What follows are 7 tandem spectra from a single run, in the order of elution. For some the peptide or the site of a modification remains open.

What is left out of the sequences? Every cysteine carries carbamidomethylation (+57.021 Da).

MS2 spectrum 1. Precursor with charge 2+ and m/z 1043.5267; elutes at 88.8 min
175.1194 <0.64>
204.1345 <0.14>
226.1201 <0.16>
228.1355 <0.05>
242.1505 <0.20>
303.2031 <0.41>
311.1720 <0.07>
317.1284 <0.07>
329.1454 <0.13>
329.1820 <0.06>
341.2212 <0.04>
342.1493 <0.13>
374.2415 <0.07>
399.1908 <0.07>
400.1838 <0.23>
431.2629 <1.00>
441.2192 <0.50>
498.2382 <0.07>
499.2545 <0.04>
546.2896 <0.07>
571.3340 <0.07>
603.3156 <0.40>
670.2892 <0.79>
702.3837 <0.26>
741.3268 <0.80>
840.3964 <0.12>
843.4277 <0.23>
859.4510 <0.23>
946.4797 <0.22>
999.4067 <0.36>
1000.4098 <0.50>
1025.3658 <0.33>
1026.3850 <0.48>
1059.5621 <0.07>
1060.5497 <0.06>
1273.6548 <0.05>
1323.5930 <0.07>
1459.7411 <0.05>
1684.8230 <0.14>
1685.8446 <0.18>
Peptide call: IQSAPQ[Deamidated]GEDVLSPSMQLQR isolated at M+1 (very likely)
Calculated mass: 2084.0208 Da
Bond coverage: 9 of 18
Protein: Dynein heavy chain, cytoplasmic (NEMVEDRAFT_v1g241316, A7RXA1)
Stretches of unproven order: I1-Q2, P5-Q6, G7-E8, D9-V10, P13-Q18
Assigned peaks:
y1: 175.1194
b2: 242.1505
b3-H2O: 311.1720
b3: 329.1820
y15²⁺: 843.4277
y7: 859.4510
y8: 946.4797
y9: 1059.5621
y11: 1273.6548
y13: 1459.7411
y15: 1685.8446

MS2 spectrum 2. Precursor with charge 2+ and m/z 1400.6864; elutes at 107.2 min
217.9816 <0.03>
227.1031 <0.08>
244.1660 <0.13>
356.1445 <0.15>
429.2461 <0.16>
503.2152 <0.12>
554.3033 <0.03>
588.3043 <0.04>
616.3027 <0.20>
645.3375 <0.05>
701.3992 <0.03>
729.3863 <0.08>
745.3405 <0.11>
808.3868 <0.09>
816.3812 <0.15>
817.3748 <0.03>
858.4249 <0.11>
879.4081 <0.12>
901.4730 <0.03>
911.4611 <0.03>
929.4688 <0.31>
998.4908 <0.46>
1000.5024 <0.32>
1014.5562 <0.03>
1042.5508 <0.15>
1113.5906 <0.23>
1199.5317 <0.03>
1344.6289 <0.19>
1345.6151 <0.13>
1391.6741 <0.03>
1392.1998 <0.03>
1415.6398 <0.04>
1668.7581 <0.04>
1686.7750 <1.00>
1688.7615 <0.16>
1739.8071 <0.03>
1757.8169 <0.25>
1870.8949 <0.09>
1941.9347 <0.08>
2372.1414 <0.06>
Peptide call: LPEEFLEALAPSSAPSSGHAYTDGQPK isolated at M+1 (very likely)
Calculated mass: 2798.3399 Da
Bond coverage: 11 of 26
Protein: Gelsolin-like domain-containing protein (NEMVEDRAFT_v1g177729, A7RGU9)
Stretches of unproven order: L1-F5, P11-S13, P15-A20, Y21-D23, G24-Q25, P26-K27
Assigned peaks:
int. PE: 227.1031
y2: 244.1660
int. PEE: 356.1445
y4: 429.2461
int. PEEF: 503.2152
a5: 588.3043
b5: 616.3027
b6: 729.3863
int. PEEFLE: 745.3405
y7: 808.3868
b7: 858.4249
a8: 901.4730
b8-H2O: 911.4611
b8: 929.4688
a9: 1014.5562
b9: 1042.5508
b10: 1113.5906
y13: 1344.6289
precursor-NH3²⁺: 1391.6741
y14: 1415.6398
y17-H2O: 1668.7581
y17: 1686.7750
y18-H2O: 1739.8071
y18: 1757.8169
y19: 1870.8949
y20: 1941.9347

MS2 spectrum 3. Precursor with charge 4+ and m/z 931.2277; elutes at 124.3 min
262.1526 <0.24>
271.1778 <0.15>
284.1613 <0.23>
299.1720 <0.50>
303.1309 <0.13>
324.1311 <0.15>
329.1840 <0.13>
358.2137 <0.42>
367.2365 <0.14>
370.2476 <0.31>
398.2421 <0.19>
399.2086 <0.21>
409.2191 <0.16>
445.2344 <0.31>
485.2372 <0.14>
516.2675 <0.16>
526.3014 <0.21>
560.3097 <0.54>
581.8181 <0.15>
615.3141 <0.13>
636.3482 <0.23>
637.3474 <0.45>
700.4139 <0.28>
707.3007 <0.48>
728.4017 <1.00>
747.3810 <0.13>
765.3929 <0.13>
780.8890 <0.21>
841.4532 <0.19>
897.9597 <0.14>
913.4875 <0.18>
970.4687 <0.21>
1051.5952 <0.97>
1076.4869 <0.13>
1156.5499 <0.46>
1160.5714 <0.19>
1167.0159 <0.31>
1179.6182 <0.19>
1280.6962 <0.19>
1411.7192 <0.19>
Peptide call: VAAGVLCELAQDKEGAEAIEAENATQPLTDLLHSR isolated at M+2 (very likely)
Calculated mass: 3718.8472 Da
Bond coverage: 9 of 34
Stretches of unproven order: V1-G4, L6-L9, A10-I19, E20-A24, T25-Q26, P27-L28, T29-L32, S34-R35
Assigned peaks:
y2: 262.1526
a4: 271.1778
b4: 299.1720
a5: 370.2476
b5: 398.2421
y3: 399.2086
y9²⁺: 526.3014
y10-NH3²⁺: 581.8181
y7: 841.4532
y16²⁺: 897.9597
b9: 913.4875
y9: 1051.5952
y11: 1280.6962

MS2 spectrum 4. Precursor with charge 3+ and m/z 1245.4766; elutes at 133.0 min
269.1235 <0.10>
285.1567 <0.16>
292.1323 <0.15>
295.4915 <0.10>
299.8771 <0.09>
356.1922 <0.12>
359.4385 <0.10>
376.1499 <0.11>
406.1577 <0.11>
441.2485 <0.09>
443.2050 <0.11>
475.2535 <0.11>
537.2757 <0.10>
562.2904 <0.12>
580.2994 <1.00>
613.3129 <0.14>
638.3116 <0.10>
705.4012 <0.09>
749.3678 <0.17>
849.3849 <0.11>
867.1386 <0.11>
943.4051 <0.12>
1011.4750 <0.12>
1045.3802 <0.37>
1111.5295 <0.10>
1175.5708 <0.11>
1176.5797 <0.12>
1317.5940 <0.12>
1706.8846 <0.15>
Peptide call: AVNAWAGQANMDDWCNSNCAAGYCPDYMCSCL isolated at M+2 (toss-up)
Assigned peaks:
b3: 285.1567
y2: 292.1323
b4: 356.1922
int. PDY: 376.1499
int. NAWA: 443.2050
b6: 613.3129
y8: 1045.3802

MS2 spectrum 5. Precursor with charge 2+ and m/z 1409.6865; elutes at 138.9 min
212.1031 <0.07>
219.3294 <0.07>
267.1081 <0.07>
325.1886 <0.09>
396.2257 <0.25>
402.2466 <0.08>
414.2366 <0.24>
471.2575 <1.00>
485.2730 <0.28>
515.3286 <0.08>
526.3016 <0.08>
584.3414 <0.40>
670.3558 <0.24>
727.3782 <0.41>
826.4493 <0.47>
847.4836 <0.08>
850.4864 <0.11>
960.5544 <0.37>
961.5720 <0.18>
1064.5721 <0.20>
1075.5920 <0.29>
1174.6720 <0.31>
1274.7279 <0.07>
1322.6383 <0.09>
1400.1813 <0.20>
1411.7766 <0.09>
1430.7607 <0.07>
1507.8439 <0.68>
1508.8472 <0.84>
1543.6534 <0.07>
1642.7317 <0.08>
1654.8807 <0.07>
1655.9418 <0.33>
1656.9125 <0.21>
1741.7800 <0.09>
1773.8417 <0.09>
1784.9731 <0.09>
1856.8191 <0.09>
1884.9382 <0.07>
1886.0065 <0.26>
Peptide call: GDN[Deamidated]AESDEITEFPHVVDLNAFLNIR isolated at M+2 (very likely)
Calculated mass: 2815.3301 Da
Bond coverage: 9 of 24
Protein: ZP domain-containing protein (NEMVEDRAFT_v1g204835, A7S0C8)
Stretches of unproven order: G1-D2, N3-E11, P13-V15, N19-F21, N23-R25
Assigned peaks:
y3: 402.2466
y4: 515.3286
y7: 847.4836
y8: 960.5544
y9: 1075.5920
y10: 1174.6720
y23²⁺: 1322.6383
precursor-NH3²⁺: 1400.1813
y13: 1507.8439
y13+i: 1508.8472
y14: 1654.8807
b16: 1741.7800
b17: 1856.8191

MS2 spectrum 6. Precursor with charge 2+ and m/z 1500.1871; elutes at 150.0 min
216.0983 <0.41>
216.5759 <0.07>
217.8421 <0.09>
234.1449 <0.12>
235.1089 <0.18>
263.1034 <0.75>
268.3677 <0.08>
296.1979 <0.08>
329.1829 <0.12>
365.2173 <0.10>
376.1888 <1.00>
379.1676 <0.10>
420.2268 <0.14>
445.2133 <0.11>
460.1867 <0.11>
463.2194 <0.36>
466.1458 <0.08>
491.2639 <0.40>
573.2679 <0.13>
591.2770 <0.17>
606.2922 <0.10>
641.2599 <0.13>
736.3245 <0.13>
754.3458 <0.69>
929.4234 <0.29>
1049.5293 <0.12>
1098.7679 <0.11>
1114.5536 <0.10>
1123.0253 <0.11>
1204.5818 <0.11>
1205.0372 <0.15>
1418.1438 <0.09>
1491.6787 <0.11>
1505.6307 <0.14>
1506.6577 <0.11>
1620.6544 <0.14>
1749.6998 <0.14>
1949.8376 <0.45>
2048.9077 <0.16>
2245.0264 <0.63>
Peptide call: DFISQYPVVSIEDAFDQDHWDAWSK isolated at M+1 (near certain)
Calculated mass: 2997.3457 Da
Bond coverage: 15 of 24
Protein: Enolase (NEMVEDRAFT_v1g229475, A7S5Z0)
Stretches of unproven order: D1-F2, P7-V8, S10-I11, A14-D18, H19-W20, S24-K25
Assigned peaks:
int. SQ: 216.0983
y2: 234.1449
a2: 235.1089
b2: 263.1034
int. PVV: 296.1979
int. ISQ: 329.1829
b3: 376.1888
y3: 420.2268
b4-H2O: 445.2133
int. DAWS: 460.1867
b4: 463.2194
y4: 491.2639
b5-H2O: 573.2679
b5: 591.2770
y5: 606.2922
b6-H2O: 736.3245
b6: 754.3458
y7: 929.4234
b9: 1049.5293
y19²⁺: 1123.0253
y12: 1505.6307
y13: 1620.6544
y14: 1749.6998
y16: 1949.8376
y17: 2048.9077
y19: 2245.0264

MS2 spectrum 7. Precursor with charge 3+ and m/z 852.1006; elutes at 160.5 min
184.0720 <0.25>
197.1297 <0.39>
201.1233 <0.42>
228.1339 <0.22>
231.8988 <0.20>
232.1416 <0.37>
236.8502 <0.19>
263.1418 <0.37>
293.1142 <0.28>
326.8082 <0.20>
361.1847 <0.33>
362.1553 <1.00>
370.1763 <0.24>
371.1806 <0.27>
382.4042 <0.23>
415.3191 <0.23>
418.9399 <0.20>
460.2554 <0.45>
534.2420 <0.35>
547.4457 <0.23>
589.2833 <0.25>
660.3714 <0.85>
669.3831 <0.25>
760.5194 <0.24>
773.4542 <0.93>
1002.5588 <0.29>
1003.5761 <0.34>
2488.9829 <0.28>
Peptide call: VTDYAEETEITADIGTALSLVEGR isolated at M+1 (very likely)
Calculated mass: 2552.2494 Da
Bond coverage: 7 of 23
Protein: Nascent polypeptide-associated complex subunit alpha-like UBA domain-containing protein (NEMVEDRAFT_v1g89885, A7RQK2)
Stretches of unproven order: V1-T2, D3-I14, G15-A17, S19-L20, G23-R24
Assigned peaks:
b2: 201.1233
y2: 232.1416
y3: 361.1847
y4: 460.2554
y6: 660.3714
y7: 773.4542
y10: 1002.5588

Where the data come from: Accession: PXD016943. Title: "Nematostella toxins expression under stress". The specimen is from Nematostella vectensis. Three female polyps per tube frozen in liquid nitrogen, lysed in 8 M urea/400 mM ammonium bicarbonate, centrifuged, BCA assay; 10 µg protein analysed by LC-MS/MS on Q Exactive Plus, label-free quantification, technical triplicates. Experimental condition: material: whole polyps (3 females pooled); strain: North Carolina population; treatment: control (20 °C, normal conditions). Digestion: trypsin. Fragmented by HCD.